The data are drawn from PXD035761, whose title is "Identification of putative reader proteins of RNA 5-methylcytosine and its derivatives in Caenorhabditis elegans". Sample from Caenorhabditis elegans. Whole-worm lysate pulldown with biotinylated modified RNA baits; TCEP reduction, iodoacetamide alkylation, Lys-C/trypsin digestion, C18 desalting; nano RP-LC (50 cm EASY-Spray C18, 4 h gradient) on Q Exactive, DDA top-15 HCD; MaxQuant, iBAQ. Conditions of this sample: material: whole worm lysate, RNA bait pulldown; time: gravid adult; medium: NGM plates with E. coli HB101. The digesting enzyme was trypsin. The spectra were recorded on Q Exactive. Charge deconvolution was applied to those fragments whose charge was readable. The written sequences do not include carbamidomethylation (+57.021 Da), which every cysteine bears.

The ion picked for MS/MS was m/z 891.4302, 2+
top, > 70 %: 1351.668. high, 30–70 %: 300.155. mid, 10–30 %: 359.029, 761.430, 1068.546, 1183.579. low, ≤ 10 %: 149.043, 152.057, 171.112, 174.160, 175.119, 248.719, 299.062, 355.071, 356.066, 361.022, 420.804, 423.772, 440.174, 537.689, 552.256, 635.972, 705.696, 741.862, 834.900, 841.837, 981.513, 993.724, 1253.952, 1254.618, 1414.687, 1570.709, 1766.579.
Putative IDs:
#1 LGEMPADSGYPAYLAAR | 99%
Mods: none; Share of listed intensity explained: 71%; Stretches of unproven order: L1-G2, G9-Y10, P11-A16
Marked peaks: 175.119 = y1, 761.430 = y7, 981.513 = y9, 1068.546 = y10, 1183.579 = y11, 1254.618 = y12, 1351.668 = y13, 741.862 = y14²⁺, 171.112 = b2, 300.155 = b3